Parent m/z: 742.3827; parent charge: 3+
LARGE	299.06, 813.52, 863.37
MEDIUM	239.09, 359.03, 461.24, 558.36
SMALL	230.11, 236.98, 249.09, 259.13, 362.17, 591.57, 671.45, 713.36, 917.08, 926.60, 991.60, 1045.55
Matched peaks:
| m/z | ion |
|---|---|
| 558.36 | y5 |
| 671.45 | y6 |
| 813.52 | y8 |
| 926.60 | y9 |
| 249.09 | b2 |
| 362.17 | b3 |
| 461.24 | b4 |
| 863.37 | b8 |
Sequences that fit:
1. M[Oxidation]TLVASEDYGDTLAAIQGLLK 90%
Modifications: oxidation on M1
Theoretical neutral mass: 2224.1297 Da
Error: -1.5 ppm
Intensity explained: 63%
Bond coverage: 8 of 20
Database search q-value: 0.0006
Protein: Spectrin alpha chain, non-erythrocytic 1 (SPTAN1, Q13813)
Location: 1890-1910

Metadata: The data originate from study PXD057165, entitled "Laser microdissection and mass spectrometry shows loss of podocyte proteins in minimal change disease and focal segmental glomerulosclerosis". Derived from Homo sapiens. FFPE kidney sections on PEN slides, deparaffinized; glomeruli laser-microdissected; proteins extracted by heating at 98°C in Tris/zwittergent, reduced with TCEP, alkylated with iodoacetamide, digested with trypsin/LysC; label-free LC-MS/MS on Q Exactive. Sample details: material: kidney glomeruli (laser-microdissected, FFPE biopsy); clinical group: control (time zero kidney transplant). Proteolytic enzyme: trypsin. The mass spectrometer used for acquisition was Q Exactive.